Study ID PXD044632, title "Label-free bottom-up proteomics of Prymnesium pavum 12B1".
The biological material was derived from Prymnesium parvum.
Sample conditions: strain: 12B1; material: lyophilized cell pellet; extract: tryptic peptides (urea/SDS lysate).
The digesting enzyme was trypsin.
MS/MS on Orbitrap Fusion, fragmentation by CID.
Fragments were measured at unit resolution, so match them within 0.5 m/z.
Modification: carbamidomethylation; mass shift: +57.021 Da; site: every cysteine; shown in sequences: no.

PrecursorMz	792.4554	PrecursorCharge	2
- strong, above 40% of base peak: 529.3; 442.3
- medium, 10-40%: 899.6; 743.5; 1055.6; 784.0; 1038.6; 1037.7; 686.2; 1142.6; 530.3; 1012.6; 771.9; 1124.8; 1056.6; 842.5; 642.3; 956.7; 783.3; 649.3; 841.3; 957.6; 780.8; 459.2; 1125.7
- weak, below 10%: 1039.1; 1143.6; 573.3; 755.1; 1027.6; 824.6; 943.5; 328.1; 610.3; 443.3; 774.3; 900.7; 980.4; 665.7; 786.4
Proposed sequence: GVSLSLANVTISPAVR
Reliability: very likely
Mods: none | Mass error: -5.1 ppm | Cleavages seen: 6 of 15 | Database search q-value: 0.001 | Residues whose order the peaks leave open: G1-L6, A7-N8, P13-R16
Ions assigned: 328.1: y3-NH3 | 442.3: y4 | 443.3: y4 isotope | 529.3: y5 | 530.3: y5 isotope | 610.3: b7-H2O | 642.3: y6 | 743.5: y7 | 755.1: y15-H2O++ | 783.3: p-H2O++ | 824.6: y8-H2O or b9-NH3 | 841.3: b9 | 842.5: y8 | 1027.6: y10 | 1038.6: b11-NH3 | 1055.6: b11 | 1056.6: b11 isotope | 1142.6: b12 | 1143.6: b12 isotope